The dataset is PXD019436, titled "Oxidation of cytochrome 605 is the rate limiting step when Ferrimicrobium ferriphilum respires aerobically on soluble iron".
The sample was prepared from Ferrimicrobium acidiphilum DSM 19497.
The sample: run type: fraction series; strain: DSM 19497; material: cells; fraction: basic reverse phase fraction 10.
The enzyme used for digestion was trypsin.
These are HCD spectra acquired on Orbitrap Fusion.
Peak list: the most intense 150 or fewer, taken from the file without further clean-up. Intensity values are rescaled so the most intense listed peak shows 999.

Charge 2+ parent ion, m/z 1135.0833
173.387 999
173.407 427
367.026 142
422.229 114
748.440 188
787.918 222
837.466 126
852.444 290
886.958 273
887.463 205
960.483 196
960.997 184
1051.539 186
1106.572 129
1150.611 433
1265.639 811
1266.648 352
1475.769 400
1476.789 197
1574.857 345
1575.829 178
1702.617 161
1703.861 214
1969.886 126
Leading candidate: ILAHELASSEVDPLVESFLAE
Confidence in the match: 0.90
Alternative assignments: nothing close
Theoretical neutral mass: 2268.1525 Da
Precursor error: -0.2 ppm
Matched intensity: 60%
Bond coverage: 7 of 20
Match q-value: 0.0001
Protein match: ATP synthase subunit b (atpF, A0A0D8FWR0)
Location: 148-168
Protein's organism: Ferrimicrobium acidiphilum
Cleavage: one end was not made by the enzyme
Residues whose order the peaks leave open: I1-A7, S8-E10, P13-L14, S17-E21
Marked peaks:
* 748.440 = b_7
* 787.918 = b_15^2
* 852.444 = b_16^2
* 886.958 = b_17-H2O^2
* 887.463 = b_17-H2O^2 iso1
* 960.483 = b_18-H2O^2
* 1051.539 = b_10
* 1150.611 = b_11
* 1265.639 = b_12
* 1266.648 = b_12 iso1
* 1475.769 = b_14
* 1574.857 = b_15
* 1703.861 = b_16